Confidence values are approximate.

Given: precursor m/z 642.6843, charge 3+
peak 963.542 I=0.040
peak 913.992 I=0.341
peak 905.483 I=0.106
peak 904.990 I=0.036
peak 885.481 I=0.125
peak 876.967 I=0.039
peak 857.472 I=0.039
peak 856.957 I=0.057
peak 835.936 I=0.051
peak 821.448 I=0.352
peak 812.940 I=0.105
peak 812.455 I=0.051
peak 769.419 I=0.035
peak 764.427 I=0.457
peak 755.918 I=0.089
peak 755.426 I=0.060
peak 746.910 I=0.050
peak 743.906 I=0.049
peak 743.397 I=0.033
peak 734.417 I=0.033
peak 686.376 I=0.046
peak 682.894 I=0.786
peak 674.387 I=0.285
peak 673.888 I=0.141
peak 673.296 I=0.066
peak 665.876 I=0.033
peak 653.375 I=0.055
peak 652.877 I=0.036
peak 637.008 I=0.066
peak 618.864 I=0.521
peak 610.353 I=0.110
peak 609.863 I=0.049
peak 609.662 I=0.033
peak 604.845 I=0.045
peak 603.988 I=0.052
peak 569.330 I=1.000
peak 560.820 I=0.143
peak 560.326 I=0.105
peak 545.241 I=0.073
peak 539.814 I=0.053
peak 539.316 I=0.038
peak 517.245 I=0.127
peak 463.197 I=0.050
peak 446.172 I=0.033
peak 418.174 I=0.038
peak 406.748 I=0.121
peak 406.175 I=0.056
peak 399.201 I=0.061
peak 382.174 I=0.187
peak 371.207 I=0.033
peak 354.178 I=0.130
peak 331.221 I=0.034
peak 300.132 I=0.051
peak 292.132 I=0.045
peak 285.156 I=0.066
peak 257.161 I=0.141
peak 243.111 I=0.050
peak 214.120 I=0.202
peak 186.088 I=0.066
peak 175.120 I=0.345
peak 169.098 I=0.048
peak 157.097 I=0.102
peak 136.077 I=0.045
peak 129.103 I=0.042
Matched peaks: 175.120: y1 +R | 331.221: y2 +R | 406.748: y6^2+ | 569.330: y9^2+ +PVE | 618.864: y10^2+ +V | 682.894: y11^2+ +Q | 764.427: y12^2+ +Y | 821.448: y13^2+ +N | 885.481: y15^2+ +GA | 913.992: y16^2+ +G | 609.662: y16^3+ | 157.097: b2 +VG | 214.120: b3 +G | 285.156: b4 +A | 399.201: b5 +N | 560.326: y9-18^2+ | 560.820: y9-17^2+ | 609.863: y10-18^2+ | 610.353: y10-17^2+ | 673.888: y11-18^2+ | 674.387: y11-17^2+ | 755.426: y12-18^2+ | 755.918: y12-17^2+ | 812.940: y13-17^2+ | 876.967: y15-17^2+ | 904.990: y16-18^2+ | 905.483: y16-17^2+ | 382.174: b5-17 | 545.241: b6-17 | 673.296: b7-17 | 129.103: a2 | 257.161: a4 | 371.207: a5 | 637.008: precursor-17^3+ | 186.088: internal-AN | 243.111: internal-GAN | 292.132: internal-YQ | 300.132: internal-GGAN | 406.175: internal-NYQ | 136.077: immonium Y
Sequence: VGGANYQVPVEVRPERR
Confidence in the match: very strong
PTMs: none
Chemical formula: C83H136N28O25
Calculated mass: 1925.0231 Da
Precursor mass error: +4.1 ppm
Explained intensity: 85%
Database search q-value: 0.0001
Observed mass: 1925.031 Da
Order taken from the database: P9-E11, V12-E15

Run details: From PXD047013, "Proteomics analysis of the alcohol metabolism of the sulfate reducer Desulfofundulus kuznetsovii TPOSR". Sample species: Desulfofundulus sp. TPOSR. The peptides result from digestion with trypsin. Which instrument and fragmentation? Orbitrap Exploris 480 and HCD.